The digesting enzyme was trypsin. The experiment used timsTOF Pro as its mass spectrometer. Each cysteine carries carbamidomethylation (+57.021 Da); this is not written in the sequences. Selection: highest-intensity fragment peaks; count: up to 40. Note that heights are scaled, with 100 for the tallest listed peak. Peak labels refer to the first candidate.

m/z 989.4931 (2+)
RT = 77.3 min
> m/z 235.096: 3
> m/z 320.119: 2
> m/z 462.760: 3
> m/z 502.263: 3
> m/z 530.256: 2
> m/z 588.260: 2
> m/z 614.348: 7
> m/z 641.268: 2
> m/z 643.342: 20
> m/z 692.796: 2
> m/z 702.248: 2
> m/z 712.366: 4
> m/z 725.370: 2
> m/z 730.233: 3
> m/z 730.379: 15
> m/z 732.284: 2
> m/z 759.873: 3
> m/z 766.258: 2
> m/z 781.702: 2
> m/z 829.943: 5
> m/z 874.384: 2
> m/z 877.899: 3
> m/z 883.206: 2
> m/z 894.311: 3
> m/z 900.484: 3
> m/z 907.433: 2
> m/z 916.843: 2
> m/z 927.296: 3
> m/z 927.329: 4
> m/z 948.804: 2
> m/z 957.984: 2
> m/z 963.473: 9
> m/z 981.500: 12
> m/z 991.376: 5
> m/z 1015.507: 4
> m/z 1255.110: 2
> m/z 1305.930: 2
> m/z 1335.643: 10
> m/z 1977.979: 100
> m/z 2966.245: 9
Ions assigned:
963.473	y(9)
1335.643	y(13)
829.943	y(16)^2
320.119	b(3)
530.256	b(5)
643.342	b(6)
730.379	b(7)
900.484	b(9)
1015.507	b(10)
614.348	y(6)-H2O
907.433	y(18)-NH3^2
712.366	b(7)-H2O
502.263	a(5)
1977.979	p
Sequence: FDGPIISGLDPSM[+15.9949]EGVSLK (confidence 90%)
Modified residues: oxidation on M13
Theoretical neutral mass: 1976.9765 Da
Cleavages seen: 6 of 18
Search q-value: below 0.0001
Residues the ladder does not order: F1-G3, P4-I5, G8-L9, P11-K19